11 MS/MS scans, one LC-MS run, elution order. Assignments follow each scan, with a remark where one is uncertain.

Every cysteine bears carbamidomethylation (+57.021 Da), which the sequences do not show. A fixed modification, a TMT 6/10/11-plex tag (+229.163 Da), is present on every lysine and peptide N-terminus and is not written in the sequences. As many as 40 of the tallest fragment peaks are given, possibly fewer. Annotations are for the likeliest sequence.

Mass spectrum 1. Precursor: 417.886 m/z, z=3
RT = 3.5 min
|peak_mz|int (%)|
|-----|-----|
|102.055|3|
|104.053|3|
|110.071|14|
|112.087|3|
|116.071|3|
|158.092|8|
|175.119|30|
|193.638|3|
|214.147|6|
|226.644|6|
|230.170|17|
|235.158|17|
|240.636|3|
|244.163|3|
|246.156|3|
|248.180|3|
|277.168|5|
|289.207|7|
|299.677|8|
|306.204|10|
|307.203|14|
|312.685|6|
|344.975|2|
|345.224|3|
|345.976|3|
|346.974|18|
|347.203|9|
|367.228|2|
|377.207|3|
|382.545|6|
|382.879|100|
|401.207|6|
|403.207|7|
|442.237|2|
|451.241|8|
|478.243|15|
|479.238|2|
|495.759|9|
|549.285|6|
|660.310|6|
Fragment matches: no ion series assigned
Suggested sequence: no peptide assigned

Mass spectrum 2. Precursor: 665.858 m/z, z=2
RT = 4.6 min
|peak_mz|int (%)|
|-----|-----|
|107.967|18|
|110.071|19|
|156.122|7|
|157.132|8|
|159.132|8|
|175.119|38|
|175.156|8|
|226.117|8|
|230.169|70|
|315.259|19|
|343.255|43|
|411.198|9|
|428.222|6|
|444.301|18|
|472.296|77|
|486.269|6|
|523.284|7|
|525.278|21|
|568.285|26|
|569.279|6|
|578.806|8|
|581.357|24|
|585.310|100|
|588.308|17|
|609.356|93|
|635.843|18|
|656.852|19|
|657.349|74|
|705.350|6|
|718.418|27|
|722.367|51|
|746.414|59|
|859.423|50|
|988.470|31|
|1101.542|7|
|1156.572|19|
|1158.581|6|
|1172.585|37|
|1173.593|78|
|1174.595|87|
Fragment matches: [(175.119, "y1 +R"), (705.350, "y5"), (859.423, "y7 +PG"), (988.470, "y8 +E"), (343.255, "b1 +L"), (472.296, "b2 +E"), (578.806, "b8++"), (315.259, "a1"), (444.301, "a2"), (656.852, "parent-H2O++"), (657.349, "parent-NH3++"), (230.169, "intact tag")]
Suggested sequence: LEPGERMNR
Reliability: tentative

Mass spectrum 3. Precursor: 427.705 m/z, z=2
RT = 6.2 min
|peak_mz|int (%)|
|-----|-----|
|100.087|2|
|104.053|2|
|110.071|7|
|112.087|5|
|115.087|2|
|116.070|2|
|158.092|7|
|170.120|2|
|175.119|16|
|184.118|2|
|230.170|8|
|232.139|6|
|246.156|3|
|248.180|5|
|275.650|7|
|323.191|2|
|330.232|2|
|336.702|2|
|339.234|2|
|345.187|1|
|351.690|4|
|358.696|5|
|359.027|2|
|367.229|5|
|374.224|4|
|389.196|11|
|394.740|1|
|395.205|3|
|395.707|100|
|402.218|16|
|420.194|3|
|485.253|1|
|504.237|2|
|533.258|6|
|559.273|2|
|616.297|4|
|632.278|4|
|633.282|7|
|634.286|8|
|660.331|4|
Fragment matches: no ion series assigned
Suggested sequence: not identified

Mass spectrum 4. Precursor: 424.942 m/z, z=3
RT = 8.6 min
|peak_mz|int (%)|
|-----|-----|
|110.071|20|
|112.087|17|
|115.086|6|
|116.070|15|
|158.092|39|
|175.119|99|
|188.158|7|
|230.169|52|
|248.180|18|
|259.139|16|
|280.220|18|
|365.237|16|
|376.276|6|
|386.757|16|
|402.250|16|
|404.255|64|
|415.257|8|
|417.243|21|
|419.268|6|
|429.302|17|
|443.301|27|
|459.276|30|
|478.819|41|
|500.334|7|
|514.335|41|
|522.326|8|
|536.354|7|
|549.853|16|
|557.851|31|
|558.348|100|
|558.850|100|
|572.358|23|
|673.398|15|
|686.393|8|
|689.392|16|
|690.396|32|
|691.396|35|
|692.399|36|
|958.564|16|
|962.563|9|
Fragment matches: [(175.119, "y1 +R"), (686.393, "y7"), (386.757, "b3++ +KQG"), (443.301, "b4++ +L"), (478.819, "b5++ +A"), (514.335, "b6++ +A"), (549.853, "b7++ +A"), (158.092, "y1-NH3"), (419.268, "parent-NH3+++"), (112.087, "imm R-NH3"), (230.169, "intact tag")]
Suggested sequence: KQGLAAAR
Reliability: good
Chemical formula: C50[13C]8H103N15[15N]2O14 | Bond coverage: 6 of 7 | Source protein: DUF2855 family protein (EKJ_19410, A0A3T1CJB0) | Residues the ladder does not order: Q2-G3

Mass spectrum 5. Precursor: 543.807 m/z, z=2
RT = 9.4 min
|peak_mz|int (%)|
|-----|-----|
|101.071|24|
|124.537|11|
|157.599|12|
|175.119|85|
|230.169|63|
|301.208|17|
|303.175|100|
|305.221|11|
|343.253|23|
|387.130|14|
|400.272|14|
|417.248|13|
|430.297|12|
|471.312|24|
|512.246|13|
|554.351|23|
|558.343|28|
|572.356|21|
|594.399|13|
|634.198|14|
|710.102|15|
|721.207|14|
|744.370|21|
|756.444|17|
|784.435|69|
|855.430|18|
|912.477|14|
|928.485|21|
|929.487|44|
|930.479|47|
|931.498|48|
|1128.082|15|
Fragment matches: [(175.119, "y1 +R"), (303.175, "y2 +Q"), (343.253, "b1 +L"), (471.312, "b2 +Q"), (558.343, "b3 +S"), (784.435, "b5 +PE"), (512.246, "y4-NH3"), (756.444, "a5"), (101.071, "imm Q"), (230.169, "intact tag")]
Suggested sequence: LQSPEQR
Reliability: fair

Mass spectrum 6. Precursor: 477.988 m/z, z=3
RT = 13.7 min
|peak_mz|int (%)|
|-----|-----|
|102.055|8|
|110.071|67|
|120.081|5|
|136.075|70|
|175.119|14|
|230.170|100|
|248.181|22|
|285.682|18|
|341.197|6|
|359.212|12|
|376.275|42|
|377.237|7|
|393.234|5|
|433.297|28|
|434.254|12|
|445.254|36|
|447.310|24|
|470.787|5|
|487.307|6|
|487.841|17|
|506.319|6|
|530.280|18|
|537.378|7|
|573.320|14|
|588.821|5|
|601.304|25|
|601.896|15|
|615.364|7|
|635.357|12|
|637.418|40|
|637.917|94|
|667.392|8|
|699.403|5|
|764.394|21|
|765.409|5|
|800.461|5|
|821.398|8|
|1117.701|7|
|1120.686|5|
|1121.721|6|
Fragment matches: [(376.275, "y1 +K"), (487.841, "y5++"), (537.378, "y6++ +V"), (359.212, "b1 +E"), (102.055, "imm E"), (230.170, "intact tag")]
Suggested sequence: EVAGIKK
Reliability: tentative

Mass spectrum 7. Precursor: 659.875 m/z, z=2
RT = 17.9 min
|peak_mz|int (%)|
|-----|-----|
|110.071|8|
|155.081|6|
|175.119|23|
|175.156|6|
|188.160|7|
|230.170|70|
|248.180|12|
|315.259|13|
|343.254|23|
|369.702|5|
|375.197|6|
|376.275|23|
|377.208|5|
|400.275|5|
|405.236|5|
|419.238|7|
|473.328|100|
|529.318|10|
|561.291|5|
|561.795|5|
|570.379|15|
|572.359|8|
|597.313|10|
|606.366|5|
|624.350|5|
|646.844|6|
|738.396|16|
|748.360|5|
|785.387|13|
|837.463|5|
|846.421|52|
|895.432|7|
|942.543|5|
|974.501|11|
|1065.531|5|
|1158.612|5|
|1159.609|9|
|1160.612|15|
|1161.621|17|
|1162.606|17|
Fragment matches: [(376.275, "y1 +K"), (473.328, "y2 +P"), (343.254, "b1 +L"), (400.275, "b2 +G"), (529.318, "b3 +E"), (846.421, "b6 +MAD"), (315.259, "a1"), (230.170, "intact tag")]
Suggested sequence: LGEMADPK
Reliability: tentative

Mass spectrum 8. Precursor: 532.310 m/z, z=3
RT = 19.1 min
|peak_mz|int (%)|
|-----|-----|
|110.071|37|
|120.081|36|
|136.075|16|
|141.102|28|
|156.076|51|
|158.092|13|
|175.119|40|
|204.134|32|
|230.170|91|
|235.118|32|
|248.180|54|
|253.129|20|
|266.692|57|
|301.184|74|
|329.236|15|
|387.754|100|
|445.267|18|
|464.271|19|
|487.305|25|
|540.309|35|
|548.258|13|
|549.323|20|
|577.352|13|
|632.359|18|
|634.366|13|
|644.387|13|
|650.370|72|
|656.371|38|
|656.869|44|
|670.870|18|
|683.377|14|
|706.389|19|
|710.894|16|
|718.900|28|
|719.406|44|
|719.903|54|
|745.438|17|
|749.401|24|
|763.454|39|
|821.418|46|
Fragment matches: [(175.119, "y1 +R"), (266.692, "y2++ +K"), (387.754, "y4++ +LE"), (445.267, "y5++ +D"), (464.271, "b2 +AY"), (577.352, "b3 +I"), (706.389, "b4 +E"), (821.418, "b5 +D"), (158.092, "y1-NH3"), (644.387, "y3-NH3"), (136.075, "imm Y"), (230.170, "intact tag")]
Suggested sequence: AYIEDLEKR
Reliability: fair

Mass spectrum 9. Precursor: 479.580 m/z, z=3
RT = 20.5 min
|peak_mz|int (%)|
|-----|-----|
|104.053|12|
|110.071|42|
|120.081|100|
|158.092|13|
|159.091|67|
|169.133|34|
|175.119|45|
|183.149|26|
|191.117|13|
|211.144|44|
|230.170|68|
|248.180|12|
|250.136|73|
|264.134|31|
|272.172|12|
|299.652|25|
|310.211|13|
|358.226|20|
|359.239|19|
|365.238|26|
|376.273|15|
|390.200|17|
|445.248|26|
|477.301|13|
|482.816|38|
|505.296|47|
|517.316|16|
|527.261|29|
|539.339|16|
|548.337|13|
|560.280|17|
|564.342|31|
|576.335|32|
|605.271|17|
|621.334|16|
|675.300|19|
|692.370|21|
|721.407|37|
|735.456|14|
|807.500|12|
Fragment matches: [(175.119, "y1 +R"), (359.239, "y3 +LA"), (621.334, "y5 +FD"), (692.370, "y6 +A"), (390.200, "b1 +C"), (527.261, "b2 +H"), (264.134, "b2++"), (299.652, "b3++ +A"), (158.092, "y1-NH3"), (110.071, "imm H"), (120.081, "imm F"), (230.170, "intact tag")]
Suggested sequence: CHAFAFDLAR
Reliability: good
Chemical formula: C62[13C]4H98N17[15N]O16S | Bond coverage: 7 of 9 | Residues the ladder does not order: F6-D7, L8-A9

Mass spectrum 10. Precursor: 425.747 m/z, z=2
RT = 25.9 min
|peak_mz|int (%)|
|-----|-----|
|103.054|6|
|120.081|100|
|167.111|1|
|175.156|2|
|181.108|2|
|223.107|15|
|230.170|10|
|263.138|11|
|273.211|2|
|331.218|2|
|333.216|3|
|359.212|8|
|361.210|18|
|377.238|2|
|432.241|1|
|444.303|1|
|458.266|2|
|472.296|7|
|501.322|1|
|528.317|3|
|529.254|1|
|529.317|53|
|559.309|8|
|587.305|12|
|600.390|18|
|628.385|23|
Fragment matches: no ion series assigned
Suggested sequence: unidentified

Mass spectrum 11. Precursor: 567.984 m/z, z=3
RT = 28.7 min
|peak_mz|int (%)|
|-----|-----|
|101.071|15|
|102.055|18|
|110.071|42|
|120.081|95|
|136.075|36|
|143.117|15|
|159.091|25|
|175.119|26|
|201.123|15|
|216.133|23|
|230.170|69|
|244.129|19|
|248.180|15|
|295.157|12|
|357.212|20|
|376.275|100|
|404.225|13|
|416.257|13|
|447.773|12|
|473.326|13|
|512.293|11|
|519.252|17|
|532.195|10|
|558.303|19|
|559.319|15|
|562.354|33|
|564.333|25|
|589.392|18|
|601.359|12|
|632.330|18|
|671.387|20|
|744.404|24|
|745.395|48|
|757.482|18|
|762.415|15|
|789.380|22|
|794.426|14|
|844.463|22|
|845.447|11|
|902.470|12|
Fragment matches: no ion series assigned
Suggested sequence: no peptide assigned

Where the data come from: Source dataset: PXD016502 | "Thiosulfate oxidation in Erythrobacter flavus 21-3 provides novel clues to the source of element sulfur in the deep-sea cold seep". The biological source of the sample is Qipengyuania flava. Sample conditions: strain: 21-3; genome: CP032228; material: cells; genotype: wild type; medium: 2216E marine broth in artificial seawater. Digestion was done with trypsin. Instrument used: Q Exactive Plus. Fragmentation used: HCD.